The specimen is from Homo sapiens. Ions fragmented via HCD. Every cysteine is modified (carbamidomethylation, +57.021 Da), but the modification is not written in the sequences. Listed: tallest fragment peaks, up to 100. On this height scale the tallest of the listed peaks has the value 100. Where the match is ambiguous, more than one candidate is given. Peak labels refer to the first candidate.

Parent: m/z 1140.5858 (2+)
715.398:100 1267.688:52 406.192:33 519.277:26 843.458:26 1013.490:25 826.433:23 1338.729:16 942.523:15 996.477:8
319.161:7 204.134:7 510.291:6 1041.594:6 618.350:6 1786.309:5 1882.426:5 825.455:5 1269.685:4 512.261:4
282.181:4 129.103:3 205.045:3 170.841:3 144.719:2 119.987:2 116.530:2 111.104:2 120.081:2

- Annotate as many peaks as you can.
  129.103	y(1)-H2O
204.134	y(2)
282.181	b(3)-H2O
319.161	y(3)
406.192	y(4)
510.291	b(5)-H2O
519.277	y(5)
618.350	y(6)
715.398	y(7)
826.433	y(8)-NH3
843.458	y(8)
942.523	y(9)
1013.490	b(10)
1041.594	y(10)
1267.688	y(12)
1338.729	y(13)

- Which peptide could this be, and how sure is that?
  VSLLDANDNAPEVVQPVLSDGK
Confidence: very high, 99%